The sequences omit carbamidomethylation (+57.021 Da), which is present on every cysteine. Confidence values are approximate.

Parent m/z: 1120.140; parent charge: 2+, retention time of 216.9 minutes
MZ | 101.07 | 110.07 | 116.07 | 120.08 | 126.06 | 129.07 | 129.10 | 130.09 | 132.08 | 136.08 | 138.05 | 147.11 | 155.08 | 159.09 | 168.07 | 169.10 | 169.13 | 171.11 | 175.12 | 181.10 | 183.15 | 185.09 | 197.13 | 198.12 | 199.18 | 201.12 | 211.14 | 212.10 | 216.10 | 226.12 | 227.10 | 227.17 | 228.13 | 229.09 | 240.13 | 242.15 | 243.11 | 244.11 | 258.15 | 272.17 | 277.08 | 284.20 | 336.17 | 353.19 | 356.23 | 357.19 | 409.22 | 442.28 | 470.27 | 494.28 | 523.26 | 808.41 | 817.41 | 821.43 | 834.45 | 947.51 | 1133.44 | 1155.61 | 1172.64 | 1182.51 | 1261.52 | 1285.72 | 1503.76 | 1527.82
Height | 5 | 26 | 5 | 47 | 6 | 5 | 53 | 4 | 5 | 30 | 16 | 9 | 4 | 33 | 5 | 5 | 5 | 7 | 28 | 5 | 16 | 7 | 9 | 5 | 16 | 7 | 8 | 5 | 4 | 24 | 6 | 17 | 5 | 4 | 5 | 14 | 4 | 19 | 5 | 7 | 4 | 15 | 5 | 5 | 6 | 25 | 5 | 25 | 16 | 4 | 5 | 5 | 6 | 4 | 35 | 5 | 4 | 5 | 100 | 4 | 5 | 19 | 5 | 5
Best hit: LLGWIQNKLPQLPITNFSR with an M+1 precursor
Posterior probability: 70%
Other contenders: LLGWIQN[+0.9840]KLPQLPITNFSR, probability 10%; LLGWIQ[+0.9840]NKLPQLPITNFSR, probability 10%
Measured neutral mass: 2238.265 Da (M+1 peak)
Peaks accounted for, assuming the first:
1172.64  y10
120.08  imm F
834.45  y7
159.09  imm W
175.12  y1
442.28  a4
357.19  int. LGW
226.12  int. PQ
244.11  int. GW
1285.72  y11
227.17  b2
183.15  int. LP-28
199.18  a2
470.27  b4
284.20  b3
242.15  int. IQ
211.14  int. LP
171.11  int. LG
356.23  int. NKL
817.41  y7-17
409.22  y3
1155.61  y10-17
101.07  imm Q
198.12  int. PQ-28
523.26  y4
243.11  int. QN
216.10  int. TN

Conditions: Derived from Homo sapiens. Conditions of this sample: material: fibroblast cells; treatment: interleukin 1-beta; extract: nuclear protein fraction; method: data-dependent LC-MS/MS, Q Exactive, label-free. Proteolysis: trypsin. The peptide ions were fragmented by HCD.